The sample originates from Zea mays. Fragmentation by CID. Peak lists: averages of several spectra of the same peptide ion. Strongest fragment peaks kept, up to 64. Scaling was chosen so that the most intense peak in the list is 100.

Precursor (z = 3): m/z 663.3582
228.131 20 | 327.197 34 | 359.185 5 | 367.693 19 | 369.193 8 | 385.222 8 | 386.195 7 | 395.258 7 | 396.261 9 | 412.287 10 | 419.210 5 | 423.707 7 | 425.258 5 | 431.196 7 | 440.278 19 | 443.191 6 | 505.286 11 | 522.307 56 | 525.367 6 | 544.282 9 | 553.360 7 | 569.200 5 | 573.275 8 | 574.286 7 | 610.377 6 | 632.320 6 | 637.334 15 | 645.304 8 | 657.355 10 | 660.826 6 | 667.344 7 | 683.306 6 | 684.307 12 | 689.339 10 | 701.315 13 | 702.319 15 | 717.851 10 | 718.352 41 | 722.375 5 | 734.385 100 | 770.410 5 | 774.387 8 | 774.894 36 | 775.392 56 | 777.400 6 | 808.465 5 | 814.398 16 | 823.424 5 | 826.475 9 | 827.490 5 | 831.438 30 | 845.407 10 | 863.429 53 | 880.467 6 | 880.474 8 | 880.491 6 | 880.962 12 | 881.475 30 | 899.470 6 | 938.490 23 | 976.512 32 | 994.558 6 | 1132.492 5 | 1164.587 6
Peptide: LN[+0.9840]VLLGGGTWLEPDPIHR
Conf.: almost certain, 99%
PTMs: deamidation on N2; Calculated mass: 1987.0527 Da; Share of listed intensity explained: 44%; Cleavages seen: 12 of 17; Order taken from the database: L1-N2, V3-L4, T9-W10, I16-R18
Fragment matches: 425.26 -> y3, 522.31 -> y4, 637.33 -> y5, 734.39 -> y6, 367.69 -> y6^2, 863.43 -> y7, 976.51 -> y8, 632.32 -> y10^2, 660.83 -> y11^2, 689.34 -> y12^2, 717.85 -> y13^2, 774.39 -> y14^2, 880.47 -> y16^2, 505.29 -> y4-NH3, 359.19 -> y6-NH3^2, 845.41 -> y7-H2O, 423.71 -> y7-NH3^2, 573.28 -> y9-NH3^2, 657.36 -> p-H2O^3, 228.13 -> int(LGG), 880.96 -> y16^2 13C